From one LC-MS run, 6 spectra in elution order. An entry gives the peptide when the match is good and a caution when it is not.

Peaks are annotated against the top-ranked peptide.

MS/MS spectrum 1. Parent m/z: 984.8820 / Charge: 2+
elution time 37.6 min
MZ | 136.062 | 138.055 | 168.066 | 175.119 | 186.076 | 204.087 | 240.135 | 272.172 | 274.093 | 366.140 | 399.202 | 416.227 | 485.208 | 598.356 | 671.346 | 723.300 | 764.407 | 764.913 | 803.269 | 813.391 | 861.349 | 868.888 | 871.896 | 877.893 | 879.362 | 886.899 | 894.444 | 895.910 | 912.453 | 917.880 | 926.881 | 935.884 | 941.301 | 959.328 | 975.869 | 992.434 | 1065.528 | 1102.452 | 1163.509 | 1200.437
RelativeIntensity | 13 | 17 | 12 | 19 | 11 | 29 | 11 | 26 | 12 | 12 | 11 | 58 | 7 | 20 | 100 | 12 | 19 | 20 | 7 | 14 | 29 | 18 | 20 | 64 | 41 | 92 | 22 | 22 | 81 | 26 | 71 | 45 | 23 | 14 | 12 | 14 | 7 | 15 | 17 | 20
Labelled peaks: [(175.119, "y1"), (399.202, "y4-NH3"), (416.227, "y4"), (485.208, "b5-H3PO4"), (671.346, "y7"), (803.269, "b7"), (894.444, "y10-H2O"), (912.453, "y10"), (935.884, "prec-H3PO4++"), (959.328, "b9-H3PO4"), (975.869, "prec-H2O++"), (1200.437, "b12-H3PO4")]
Best hit: SGDRS[Phospho]GYSS[Phospho]PGSPGTPGSR (prob. 0.25); or SGDRSGYS[Phospho]S[Phospho]PGSPGTPGSR (prob. 0.15); or S[Phospho]GDRSGYSS[Phospho]PGSPGTPGSR (prob. 0.15); or SGDRSGYSS[Phospho]PGS[Phospho]PGTPGSR (prob. 0.15)

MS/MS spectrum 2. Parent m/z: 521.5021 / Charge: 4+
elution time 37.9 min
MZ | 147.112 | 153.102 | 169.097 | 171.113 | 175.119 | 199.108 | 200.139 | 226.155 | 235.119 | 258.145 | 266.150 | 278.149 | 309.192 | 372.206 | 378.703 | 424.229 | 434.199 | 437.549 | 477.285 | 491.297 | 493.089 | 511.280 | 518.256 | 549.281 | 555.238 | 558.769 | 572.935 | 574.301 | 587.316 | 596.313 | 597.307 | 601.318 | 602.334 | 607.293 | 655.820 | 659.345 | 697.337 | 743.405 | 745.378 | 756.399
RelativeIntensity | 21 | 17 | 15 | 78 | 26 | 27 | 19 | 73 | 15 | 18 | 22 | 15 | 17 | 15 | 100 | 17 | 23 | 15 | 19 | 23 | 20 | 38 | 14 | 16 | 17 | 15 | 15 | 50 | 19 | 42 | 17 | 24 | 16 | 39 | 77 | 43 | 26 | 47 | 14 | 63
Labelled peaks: [(169.097, "internal PA"), (171.113, "a2"), (175.119, "y1"), (199.108, "b2"), (226.155, "internal PK"), (266.150, "internal PPA"), (278.149, "b3-H2O"), (378.703, "y7++"), (434.199, "y4"), (437.549, "y13+++"), (491.297, "internal PPAPK"), (555.238, "internal PPSSGE"), (558.769, "y11++"), (572.935, "y16+++"), (607.293, "y12++"), (655.820, "y13++"), (659.345, "y6"), (697.337, "y14-H3PO4++"), (756.399, "y7")]
Best hit: TPPAPKT[Phospho]PPSSGEPPKSGDR (prob. 0.95)
Intensity explained: 60%

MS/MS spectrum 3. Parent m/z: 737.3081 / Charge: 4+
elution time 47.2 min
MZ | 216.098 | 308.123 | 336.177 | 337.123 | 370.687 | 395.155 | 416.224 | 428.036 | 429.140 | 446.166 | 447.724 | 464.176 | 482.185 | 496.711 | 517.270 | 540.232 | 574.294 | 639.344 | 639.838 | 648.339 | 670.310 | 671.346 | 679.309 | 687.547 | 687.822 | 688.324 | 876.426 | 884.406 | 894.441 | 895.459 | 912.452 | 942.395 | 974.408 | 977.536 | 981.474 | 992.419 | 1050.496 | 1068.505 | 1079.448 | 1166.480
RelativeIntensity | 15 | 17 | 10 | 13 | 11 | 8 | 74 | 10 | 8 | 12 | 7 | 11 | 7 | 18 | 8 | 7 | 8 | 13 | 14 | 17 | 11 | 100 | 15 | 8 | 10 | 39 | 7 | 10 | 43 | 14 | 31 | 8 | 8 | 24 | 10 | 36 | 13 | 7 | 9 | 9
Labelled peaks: [(308.123, "internal SGY"), (336.177, "y7++"), (370.687, "y8-H3PO4++"), (395.155, "internal SGYS"), (416.224, "y4"), (447.724, "y10-H3PO4++"), (496.711, "y10++"), (517.270, "y5"), (540.232, "y11++"), (574.294, "y6"), (671.346, "y7"), (894.441, "y10-H3PO4"), (974.408, "y10-H2O"), (981.474, "y11-H3PO4"), (992.419, "y10"), (1068.505, "y12-H3PO4"), (1079.448, "y11"), (1166.480, "y12")]
Best hit: T[Phospho]PPSSGEPPKSGDRSGYSSPGS[Phospho]PGTPGSR (prob. 0.55); or TPPS[Phospho]SGEPPKSGDRSGYSSPGS[Phospho]PGTPGSR (prob. 0.10); or TPPSS[Phospho]GEPPKSGDRSGYSSPGS[Phospho]PGTPGSR (prob. 0.10); or TPPSSGEPPKS[Phospho]GDRSGYSSPGS[Phospho]PGTPGSR (prob. 0.05)

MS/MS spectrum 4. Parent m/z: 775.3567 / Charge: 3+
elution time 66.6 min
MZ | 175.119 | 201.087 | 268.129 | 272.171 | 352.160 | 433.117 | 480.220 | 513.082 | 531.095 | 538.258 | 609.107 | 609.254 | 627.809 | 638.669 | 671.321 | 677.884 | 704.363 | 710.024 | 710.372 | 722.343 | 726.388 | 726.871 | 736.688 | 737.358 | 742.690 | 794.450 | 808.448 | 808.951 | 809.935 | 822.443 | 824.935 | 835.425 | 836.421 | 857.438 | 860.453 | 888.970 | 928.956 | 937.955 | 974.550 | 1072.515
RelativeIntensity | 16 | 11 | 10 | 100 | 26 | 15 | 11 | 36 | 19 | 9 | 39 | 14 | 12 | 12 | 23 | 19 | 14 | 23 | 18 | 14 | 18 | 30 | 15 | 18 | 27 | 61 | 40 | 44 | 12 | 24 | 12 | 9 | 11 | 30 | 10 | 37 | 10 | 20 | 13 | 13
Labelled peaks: [(175.119, "y1"), (272.171, "y2"), (352.160, "b3"), (480.220, "b5"), (538.258, "y10-H3PO4++"), (609.254, "b6"), (722.343, "b7"), (742.690, "prec-H3PO4+++"), (835.425, "b8"), (937.955, "y18-H3PO4++")]
Best hit: VDHGAEIITQSPGRS[Phospho]SVAS[Phospho]PR (prob. 0.30); or VDHGAEIITQSPGRSS[Phospho]VAS[Phospho]PR (prob. 0.30); or VDHGAEIITQS[Phospho]PGRSSVAS[Phospho]PR (prob. 0.15)

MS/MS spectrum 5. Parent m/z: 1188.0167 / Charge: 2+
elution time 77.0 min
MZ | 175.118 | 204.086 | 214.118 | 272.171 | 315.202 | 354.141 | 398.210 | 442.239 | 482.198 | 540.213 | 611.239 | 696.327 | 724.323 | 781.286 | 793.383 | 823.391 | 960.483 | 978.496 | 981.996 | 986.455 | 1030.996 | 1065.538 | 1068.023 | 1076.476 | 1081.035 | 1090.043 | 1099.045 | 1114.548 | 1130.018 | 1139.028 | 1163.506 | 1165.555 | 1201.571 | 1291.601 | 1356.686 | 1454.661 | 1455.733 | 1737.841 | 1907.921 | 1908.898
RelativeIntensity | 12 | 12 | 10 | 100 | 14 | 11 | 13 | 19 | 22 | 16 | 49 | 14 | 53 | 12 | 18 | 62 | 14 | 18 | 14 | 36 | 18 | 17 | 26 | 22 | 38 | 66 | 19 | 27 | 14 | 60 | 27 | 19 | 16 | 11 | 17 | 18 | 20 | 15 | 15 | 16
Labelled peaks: [(175.118, "y1"), (272.171, "y2"), (354.141, "b3"), (442.239, "y4-H3PO4"), (482.198, "b5"), (540.213, "y4"), (611.239, "b6"), (696.327, "a7"), (724.323, "b7"), (781.286, "y7-H3PO4"), (823.391, "b8"), (986.455, "b9"), (1030.996, "y19-H3PO4++"), (1076.476, "y10-H3PO4"), (1114.548, "b10"), (1139.028, "prec-H3PO4++"), (1163.506, "y11-H3PO4"), (1201.571, "b11"), (1291.601, "y12-H3PO4"), (1454.661, "y13-H3PO4"), (1737.841, "b17-H3PO4")]
Best hit: TDHGAEIVYKSPVVS[Phospho]GDTS[Phospho]PR (prob. 0.95)
Intensity explained: 62%

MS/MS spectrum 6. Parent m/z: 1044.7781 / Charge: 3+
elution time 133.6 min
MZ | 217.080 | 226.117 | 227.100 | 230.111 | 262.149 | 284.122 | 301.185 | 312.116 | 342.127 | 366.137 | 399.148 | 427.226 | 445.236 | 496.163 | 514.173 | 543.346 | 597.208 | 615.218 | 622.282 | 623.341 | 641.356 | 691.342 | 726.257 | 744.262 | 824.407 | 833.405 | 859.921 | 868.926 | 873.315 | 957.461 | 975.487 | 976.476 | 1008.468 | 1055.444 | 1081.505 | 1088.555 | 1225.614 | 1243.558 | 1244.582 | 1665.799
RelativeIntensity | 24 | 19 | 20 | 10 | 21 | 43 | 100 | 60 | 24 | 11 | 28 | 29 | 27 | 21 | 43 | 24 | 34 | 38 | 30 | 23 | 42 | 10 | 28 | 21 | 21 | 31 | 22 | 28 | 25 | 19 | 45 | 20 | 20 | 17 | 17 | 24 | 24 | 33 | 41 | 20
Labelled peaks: [(217.080, "internal ES"), (227.100, "internal PE"), (284.122, "internal DAP"), (301.185, "y3"), (312.116, "b3-H3PO4"), (342.127, "internal PED"), (399.148, "b4-H3PO4"), (427.226, "y5-H2O"), (445.236, "y5"), (514.173, "b5-H3PO4"), (615.218, "b6-H3PO4"), (623.341, "y7-H2O"), (641.356, "y7"), (744.262, "b7-H3PO4"), (824.407, "y17-H2O++"), (833.405, "y17++"), (859.921, "y18-H2O++"), (868.926, "y18++"), (873.315, "b8-H3PO4"), (957.461, "y11-H2O"), (975.487, "y11"), (1081.505, "y21++"), (1088.555, "y12"), (1225.614, "y13"), (1665.799, "y17")]
Best hit: [Acetyl]-AS[Phospho]ESDTEEFYDAPEDVHLGGGYPVGSPGK (prob. 0.50); or [Acetyl]-ASES[Phospho]DTEEFYDAPEDVHLGGGYPVGSPGK (prob. 0.35)

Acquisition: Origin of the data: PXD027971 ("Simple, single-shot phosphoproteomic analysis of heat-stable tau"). Species in the dataset: Macaca mulatta and Rattus norvegicus. Sample details: material: dorsolateral prefrontal cortex; time: 7 years of age; age group: young; extract: heat-stable fraction, TiO2 phosphopeptide enrichment. Digestion of the proteins employed trypsin. The instrument was Q Exactive.